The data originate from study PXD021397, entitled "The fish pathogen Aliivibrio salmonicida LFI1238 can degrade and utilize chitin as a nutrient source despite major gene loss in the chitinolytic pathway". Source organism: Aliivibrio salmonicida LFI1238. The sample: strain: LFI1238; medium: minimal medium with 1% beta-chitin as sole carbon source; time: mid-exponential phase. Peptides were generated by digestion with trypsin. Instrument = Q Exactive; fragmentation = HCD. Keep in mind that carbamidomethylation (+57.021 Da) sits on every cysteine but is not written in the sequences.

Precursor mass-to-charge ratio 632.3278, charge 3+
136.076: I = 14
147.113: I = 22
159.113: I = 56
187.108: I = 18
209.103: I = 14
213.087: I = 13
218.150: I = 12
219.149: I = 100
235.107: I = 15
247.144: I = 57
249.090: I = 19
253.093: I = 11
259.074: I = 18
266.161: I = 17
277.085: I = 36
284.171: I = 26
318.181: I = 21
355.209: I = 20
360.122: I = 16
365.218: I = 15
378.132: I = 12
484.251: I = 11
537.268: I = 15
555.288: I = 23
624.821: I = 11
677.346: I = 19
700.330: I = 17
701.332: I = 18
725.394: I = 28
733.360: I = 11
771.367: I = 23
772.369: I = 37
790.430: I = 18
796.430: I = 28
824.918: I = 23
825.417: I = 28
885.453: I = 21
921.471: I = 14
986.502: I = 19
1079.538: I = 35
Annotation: 147.11 (y_1); 284.17 (y_2); 355.21 (y_3); 484.25 (y_4); 555.29 (y_5); 725.39 (y_7); 796.43 (y_8); 624.82 (y_12^2); 824.92 (y_16^2); 247.14 (b_2); 318.18 (b_3); 266.16 (y_2-18); 219.15 (a_2); 209.10 (int. AH); 253.09 (int. DH); 825.42 (y_16^2 isotope)
Proposed peptide: VFAITDHDTVAGLAEAHK
Assignment confidence: secure
Close rivals: none in contention
Elemental formula: C84H131N23O27 | Calculated mass: 1893.9585 Da | Cleavages seen: 10 of 17 | Precursor neutral mass: 1893.962 Da
Probable co-eluting peptide: M(+15.99)ETIAYGDFAK [z=2] - 218.15 (y_2); 277.09 (b_2); 365.22 (y_3); 378.13 (b_3); 537.27 (y_5); 700.33 (y_6); 771.37 (y_7)